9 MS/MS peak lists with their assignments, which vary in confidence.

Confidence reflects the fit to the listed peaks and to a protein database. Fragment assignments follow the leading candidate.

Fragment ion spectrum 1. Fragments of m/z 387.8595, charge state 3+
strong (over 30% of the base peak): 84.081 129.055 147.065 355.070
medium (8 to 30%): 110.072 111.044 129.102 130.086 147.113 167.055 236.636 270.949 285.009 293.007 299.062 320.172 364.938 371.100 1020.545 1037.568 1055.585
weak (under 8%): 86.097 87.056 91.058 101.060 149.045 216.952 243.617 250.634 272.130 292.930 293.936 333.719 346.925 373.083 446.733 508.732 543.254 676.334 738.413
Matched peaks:
ion	m/z
imm. K-NH3	84.08
imm. H	110.07
y1-H2O+	129.10
y1-NH3+	130.09
y1+	147.11
y4++	243.62
b4-H2O++	250.63
y5++	272.13
b2+	320.17
y5+	543.25
b6+	676.33
Potential peptides:
1. RYPTTGHSDK - 90%
Elemental formula: C49H76N16O17
Calculated monoisotopic mass: 1160.5574 Da
Share of listed intensity explained: 23%

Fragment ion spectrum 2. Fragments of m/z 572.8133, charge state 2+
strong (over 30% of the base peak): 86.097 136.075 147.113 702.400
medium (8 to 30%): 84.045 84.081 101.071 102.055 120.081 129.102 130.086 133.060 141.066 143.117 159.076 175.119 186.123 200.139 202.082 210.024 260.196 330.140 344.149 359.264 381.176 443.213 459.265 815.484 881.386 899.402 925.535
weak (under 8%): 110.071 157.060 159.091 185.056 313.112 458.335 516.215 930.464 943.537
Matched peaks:
ion	m/z
imm. E-H2O	84.05
imm. K-NH3	84.08
imm. L/I	86.10
imm. Q	101.07
imm. E	102.06
y1-H2O+	129.10
y1-NH3+	130.09
y1+	147.11
b2-NH3+	185.06
b2+	202.08
y2+	260.20
b3-NH3+	313.11
b3+	330.14
y3+	359.26
int DEVV	443.21
y4+	458.34
y6+	702.40
y7+	815.48
y8-H2O+	925.54
y8+	943.54
Potential peptides:
1. SNQLDEVVIK - 99%
Elemental formula: C49H85N13O18
Calculated monoisotopic mass: 1143.6136 Da
Share of listed intensity explained: 65%

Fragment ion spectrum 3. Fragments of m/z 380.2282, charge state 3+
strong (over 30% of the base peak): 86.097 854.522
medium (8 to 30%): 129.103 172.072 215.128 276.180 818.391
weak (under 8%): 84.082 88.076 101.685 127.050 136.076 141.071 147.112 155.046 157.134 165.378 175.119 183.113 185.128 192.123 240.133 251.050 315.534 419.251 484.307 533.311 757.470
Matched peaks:
ion	m/z
imm. L/I	86.10
b2-NH3+	155.05
b2+	172.07
y1+	175.12
y7-NH3++	419.25
y8++	484.31
y6+	757.47
y7+	854.52
Potential peptides:
1. GNIPLRDVVR - 90%
Elemental formula: C49H87N17O14
Calculated monoisotopic mass: 1137.6618 Da
Share of listed intensity explained: 61%

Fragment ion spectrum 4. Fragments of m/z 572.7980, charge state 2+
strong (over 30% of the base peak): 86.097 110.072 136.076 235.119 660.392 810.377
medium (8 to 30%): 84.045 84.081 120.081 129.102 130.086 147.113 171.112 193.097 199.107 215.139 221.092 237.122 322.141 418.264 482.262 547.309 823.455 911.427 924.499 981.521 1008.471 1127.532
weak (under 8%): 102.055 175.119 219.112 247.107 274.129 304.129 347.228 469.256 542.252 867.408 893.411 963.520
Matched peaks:
ion	m/z
imm. E-H2O	84.05
imm. K-NH3	84.08
imm. L/I	86.10
imm. E	102.06
y1-H2O+	129.10
y1-NH3+	130.09
imm. Y	136.08
y1+	147.11
a2+	193.10
b2+	221.09
b3-H2O+	304.13
b3+	322.14
y3+	347.23
y4+	418.26
y9-H2O++	482.26
y5+	547.31
y6+	660.39
y7+	823.46
y8+	924.50
y9-H2O+	963.52
y9+	981.52
Potential peptides:
1. YGTYIEASLK - 99%
Elemental formula: C53H81N11O17
Calculated monoisotopic mass: 1143.5812 Da
Share of listed intensity explained: 61%

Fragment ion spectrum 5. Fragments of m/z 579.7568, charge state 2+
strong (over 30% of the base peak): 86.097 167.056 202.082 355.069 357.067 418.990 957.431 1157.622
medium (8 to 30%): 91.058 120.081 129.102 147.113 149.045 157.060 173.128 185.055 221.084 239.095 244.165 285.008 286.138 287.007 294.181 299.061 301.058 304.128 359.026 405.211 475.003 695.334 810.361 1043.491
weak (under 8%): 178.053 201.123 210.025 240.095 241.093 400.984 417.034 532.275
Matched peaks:
ion	m/z
imm. F	120.08
y1-H2O+	129.10
y1+	147.11
b2-NH3+	185.06
b2+	202.08
y2+	244.17
y5+	532.28
y6+	695.33
y7+	810.36
y8+	957.43
Potential peptides:
1. SNFDYNSSPK - 99%
Elemental formula: C50H71N13O19
Calculated monoisotopic mass: 1157.4989 Da
Share of listed intensity explained: 22%

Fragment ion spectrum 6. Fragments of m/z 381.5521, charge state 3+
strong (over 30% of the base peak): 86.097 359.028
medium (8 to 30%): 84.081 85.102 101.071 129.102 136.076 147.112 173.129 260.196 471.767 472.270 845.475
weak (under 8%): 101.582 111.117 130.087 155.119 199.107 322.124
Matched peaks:
ion	m/z
imm. K-NH3	84.08
imm. L/I	86.10
imm. Q	101.07
y1-H2O+	129.10
y1-NH3+	130.09
y1+	147.11
a2+	173.13
y2+	260.20
y8++	471.77
y7+	845.48
Potential peptides:
1. LSPEAQKEIK - 90%
Elemental formula: C50H87N13O17
Calculated monoisotopic mass: 1141.6343 Da
Share of listed intensity explained: 64%

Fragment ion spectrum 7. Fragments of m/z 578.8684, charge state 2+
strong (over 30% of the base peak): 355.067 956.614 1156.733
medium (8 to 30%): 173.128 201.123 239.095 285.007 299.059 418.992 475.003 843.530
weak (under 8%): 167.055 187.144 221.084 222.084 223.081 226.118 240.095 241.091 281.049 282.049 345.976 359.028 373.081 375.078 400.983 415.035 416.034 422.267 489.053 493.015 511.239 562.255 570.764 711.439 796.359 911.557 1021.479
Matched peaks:
ion	m/z
a2+	173.13
b2+	201.12
y8++	422.27
y8+	843.53
b9+	911.56
y9+	956.61
prec+	1156.73
Potential peptides:
1. TVLGGKIEIVK - 90%
Elemental formula: C53H97N13O15
Calculated monoisotopic mass: 1155.7227 Da
Share of listed intensity explained: 29%

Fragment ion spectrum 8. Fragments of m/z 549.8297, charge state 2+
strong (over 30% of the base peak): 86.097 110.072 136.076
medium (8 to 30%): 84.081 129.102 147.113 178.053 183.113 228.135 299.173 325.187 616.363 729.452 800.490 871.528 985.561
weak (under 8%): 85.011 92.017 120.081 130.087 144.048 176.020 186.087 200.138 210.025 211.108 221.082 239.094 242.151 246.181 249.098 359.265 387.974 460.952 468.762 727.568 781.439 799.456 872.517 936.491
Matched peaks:
ion	m/z
imm. K-NH3	84.08
imm. L/I	86.10
y1-H2O+	129.10
y1-NH3+	130.09
y1+	147.11
int NA	186.09
a2+	200.14
b2-NH3+	211.11
b2+	228.14
int LQ	242.15
y2+	246.18
b3+	299.17
y3+	359.27
y5+	616.36
y6+	729.45
y7+	800.49
y8+	871.53
y9+	985.56
Potential peptides:
1. INAALQELVK - 99%
Elemental formula: C49H87N13O15
Calculated monoisotopic mass: 1097.6445 Da
Share of listed intensity explained: 59%

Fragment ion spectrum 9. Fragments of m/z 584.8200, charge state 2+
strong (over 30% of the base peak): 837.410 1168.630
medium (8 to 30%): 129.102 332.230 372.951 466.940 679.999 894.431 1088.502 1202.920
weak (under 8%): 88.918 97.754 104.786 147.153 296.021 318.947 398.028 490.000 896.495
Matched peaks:
ion	m/z
y1-H2O+	129.10
y3+	332.23
b7+	837.41
b8+	894.43
prec+	1168.63
Potential peptides:
1. RYVTTTDGKK - 60%

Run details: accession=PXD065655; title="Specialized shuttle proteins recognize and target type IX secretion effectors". Organism: Flavobacterium johnsoniae. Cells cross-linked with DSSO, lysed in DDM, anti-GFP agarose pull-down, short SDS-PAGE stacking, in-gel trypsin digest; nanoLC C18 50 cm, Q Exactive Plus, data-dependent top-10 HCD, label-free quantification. Protease: trypsin. Measured on Q Exactive Plus. Where isotope peaks gave a fragment's charge, it was converted to its singly charged m/z.